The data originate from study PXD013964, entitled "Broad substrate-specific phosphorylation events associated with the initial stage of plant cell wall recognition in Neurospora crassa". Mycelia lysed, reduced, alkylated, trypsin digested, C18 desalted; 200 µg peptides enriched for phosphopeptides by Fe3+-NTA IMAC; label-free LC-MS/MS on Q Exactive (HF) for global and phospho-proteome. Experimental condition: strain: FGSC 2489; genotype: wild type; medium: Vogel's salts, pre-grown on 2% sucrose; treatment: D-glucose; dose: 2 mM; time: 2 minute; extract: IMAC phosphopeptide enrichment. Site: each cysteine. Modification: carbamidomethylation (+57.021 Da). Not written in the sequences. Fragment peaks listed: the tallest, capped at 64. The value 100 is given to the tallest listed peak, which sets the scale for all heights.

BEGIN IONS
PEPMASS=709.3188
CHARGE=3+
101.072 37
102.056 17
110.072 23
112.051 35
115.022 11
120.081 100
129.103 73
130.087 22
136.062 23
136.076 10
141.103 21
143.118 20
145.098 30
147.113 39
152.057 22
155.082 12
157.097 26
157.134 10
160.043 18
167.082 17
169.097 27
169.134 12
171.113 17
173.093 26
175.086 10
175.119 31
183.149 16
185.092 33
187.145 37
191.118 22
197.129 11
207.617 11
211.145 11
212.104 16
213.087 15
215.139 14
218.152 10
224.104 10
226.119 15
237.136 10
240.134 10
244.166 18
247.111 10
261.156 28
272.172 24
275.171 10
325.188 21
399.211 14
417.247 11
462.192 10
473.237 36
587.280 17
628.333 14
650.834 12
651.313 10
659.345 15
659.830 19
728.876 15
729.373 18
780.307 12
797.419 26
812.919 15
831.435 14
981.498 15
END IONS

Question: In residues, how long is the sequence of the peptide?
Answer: The peptide is 19 residues long.

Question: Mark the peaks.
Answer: y(1) +K (147.113) | y(2) +N (261.156) | y(4) +PD (473.237) | y(5) +N (587.280) | y(7) +PL (797.419) | y(7)^2+ (399.211) | y(9) +PS (981.498) | b(2) +TL (215.139) | y(1)-18 (129.103) | y(1)-17 (130.087) | y(13)-98^2+ (659.345) | b(2)-18 (197.129) | a(2) (187.145) | int PLN (325.188) | int PLNPDN (651.313) | imm. E (102.056) | imm. H (110.072)

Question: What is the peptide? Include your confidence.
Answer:
1. TLEDDHS(ph)PAVPSPLNPDNK, fairly high

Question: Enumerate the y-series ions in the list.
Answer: y1, y2, y4, y5, y7 and y9.